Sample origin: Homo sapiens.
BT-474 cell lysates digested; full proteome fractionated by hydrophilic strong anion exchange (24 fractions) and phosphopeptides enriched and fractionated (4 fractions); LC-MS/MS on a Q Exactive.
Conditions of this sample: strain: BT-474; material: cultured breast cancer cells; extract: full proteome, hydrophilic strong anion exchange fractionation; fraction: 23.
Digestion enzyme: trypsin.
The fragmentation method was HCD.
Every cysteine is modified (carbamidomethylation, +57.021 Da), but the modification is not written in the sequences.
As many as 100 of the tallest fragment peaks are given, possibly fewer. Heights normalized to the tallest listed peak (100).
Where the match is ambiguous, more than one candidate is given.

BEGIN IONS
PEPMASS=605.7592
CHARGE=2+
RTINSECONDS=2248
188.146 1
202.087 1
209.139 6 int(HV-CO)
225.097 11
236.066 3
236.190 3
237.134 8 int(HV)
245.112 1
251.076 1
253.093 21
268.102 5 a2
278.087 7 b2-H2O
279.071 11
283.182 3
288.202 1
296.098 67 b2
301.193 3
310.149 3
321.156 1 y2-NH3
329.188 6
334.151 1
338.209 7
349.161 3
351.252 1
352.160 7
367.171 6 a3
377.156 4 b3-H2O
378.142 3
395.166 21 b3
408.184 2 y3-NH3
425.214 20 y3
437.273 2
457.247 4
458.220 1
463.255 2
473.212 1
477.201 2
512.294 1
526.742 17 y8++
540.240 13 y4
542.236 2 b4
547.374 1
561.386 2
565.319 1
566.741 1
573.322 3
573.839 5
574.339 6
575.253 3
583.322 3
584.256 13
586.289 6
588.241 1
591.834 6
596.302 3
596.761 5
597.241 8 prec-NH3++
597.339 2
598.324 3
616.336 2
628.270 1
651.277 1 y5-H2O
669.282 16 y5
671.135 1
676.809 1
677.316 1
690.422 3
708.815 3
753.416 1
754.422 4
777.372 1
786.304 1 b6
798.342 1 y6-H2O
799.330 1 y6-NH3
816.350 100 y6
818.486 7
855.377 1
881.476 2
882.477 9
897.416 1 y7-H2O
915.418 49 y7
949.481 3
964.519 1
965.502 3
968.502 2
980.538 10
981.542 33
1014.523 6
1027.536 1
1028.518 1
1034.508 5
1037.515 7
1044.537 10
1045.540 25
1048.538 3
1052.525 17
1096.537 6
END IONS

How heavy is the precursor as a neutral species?
With 1.00728 as the proton mass, (m/z − 1.00728) × 2 = 1209.504 Da.

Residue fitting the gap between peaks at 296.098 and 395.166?
With a residue mass of 99.068, valine (V) matches the gap of 99.068.

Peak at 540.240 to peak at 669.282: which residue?
The two peaks differ by 129.042; this matches glutamate (E), residue mass 129.043.

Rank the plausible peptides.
{"(carb)-DHVFEDSYR": "99%"}

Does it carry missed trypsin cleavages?
No, none.